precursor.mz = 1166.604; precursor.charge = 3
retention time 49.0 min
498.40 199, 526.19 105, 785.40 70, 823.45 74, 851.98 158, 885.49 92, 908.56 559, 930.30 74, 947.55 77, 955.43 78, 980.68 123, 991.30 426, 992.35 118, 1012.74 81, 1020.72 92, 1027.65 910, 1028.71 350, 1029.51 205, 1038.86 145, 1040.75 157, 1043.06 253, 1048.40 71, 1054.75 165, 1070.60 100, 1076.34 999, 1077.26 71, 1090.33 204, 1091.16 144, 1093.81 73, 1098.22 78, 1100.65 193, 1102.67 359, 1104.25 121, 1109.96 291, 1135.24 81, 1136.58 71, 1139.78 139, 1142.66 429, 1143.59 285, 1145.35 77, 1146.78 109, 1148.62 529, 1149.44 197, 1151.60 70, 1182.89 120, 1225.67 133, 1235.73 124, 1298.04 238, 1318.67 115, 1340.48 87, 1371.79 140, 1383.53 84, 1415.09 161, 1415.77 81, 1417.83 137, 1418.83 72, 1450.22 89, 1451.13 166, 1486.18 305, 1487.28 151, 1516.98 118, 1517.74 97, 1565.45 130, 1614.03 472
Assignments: y4 (526.19); y8 (930.30); y29^3 or y18^2 (991.30); y9 (1027.65); y9 iso1 (1028.71); y32^3 (1076.34); y33^3 (1109.96); y10 (1142.66); y10 iso1 (1143.59); y22^2 (1182.89); y25^2 (1298.04); b15 (1318.67); y26^2 (1371.79); y27^2 (1415.09); b16 (1417.83); b16 iso1 (1418.83); y28^2 (1451.13); y29^2 (1486.18); y31^2 (1565.45); y32^2 (1614.03)
Leading candidate: VATPGTAASM[Oxidation]GSSAIVVGRPITQ[Deamidated]ADDPVAAYHTIR
Probability correct: 0.50
Competing matches: VATPGTAASM[Oxidation]GSSAIVVGRPITQADDPVAAYHTIR via the M+1 peak [0.20]
The extra dalton could be deamidation or an isotope peak.

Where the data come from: The sample derives from Cutibacterium granulosum DSM 20700. Digest: trypsin. Note that the data were acquired on Orbitrap Fusion Lumos with CID fragmentation. Low-resolution MS/MS; allow 0.5 m/z on fragment masses.